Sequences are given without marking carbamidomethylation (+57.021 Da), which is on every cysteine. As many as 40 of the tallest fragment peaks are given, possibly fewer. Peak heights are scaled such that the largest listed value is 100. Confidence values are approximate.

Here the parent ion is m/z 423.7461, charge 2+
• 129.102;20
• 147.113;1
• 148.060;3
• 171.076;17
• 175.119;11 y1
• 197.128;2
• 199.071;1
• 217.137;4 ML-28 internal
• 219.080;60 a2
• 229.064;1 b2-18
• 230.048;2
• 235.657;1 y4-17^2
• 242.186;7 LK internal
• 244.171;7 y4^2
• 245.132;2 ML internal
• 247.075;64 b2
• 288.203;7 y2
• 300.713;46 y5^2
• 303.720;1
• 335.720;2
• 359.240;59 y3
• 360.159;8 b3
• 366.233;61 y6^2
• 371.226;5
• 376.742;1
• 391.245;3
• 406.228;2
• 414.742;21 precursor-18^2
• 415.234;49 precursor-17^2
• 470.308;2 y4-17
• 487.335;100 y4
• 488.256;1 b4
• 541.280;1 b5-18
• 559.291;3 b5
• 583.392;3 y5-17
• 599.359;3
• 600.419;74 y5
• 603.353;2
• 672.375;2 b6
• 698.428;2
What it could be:
1. DMLKALR: 0.99
Molecular formula: C36H67N11O10S
Share of listed intensity explained: 90%
Bonds covered: 6 of 6
Precursor neutral mass: 845.478 Da
Stretches of unproven order: none

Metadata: Recorded for this sample: run type: standard. Fragmented by HCD. The sample consists of synthetic peptides.